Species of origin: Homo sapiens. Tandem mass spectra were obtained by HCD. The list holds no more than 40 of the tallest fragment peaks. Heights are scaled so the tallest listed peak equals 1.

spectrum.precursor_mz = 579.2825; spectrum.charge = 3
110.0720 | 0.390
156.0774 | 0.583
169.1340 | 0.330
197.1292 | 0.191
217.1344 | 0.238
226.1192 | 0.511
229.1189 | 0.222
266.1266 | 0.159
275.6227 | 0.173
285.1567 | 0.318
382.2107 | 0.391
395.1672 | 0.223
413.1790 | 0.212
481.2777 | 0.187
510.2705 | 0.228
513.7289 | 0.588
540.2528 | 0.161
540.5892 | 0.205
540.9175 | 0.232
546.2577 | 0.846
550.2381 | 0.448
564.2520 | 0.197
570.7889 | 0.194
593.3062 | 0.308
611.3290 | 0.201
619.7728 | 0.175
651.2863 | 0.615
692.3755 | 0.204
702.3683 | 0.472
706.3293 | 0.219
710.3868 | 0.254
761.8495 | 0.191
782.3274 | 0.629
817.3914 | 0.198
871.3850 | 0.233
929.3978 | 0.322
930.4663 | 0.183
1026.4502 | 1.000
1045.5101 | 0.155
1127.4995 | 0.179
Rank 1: VPQGVQTPFMTHQEH
Match confidence: confident, 99%
Competing matches: none in contention
Molecular formula: C76H114N22O23S
Precursor error: +6.3 ppm
Cleavages seen: 13 of 14
From protein: Lysine-specific demethylase 9 (RSBN1, Q5VWQ0)
Protein positions: 329-343
Assignments: y8 at 1026.4502; y14+++ at 546.2577; y6 at 782.3274; y5 at 651.2863; y8++ at 513.7289; y1 at 156.0774; int(PQ) at 226.1192; y4 at 550.2381; b4 at 382.2107; imm(H) at 110.0720; a2 at 169.1340; y7 at 929.3978; int(QGV) at 285.1567; b7 at 710.3868; int(PQGVQ) at 510.2705; y3-H2O at 395.1672; y12++ at 706.3293; y3 at 413.1790; b7-H2O at 692.3755; y9++ at 564.2520; y13-NH3++ at 761.8495; b2 at 197.1292; b5 at 481.2777; y9 at 1127.4995; y10-NH3++ at 619.7728; y4++ at 275.6227; int(HQ) at 266.1266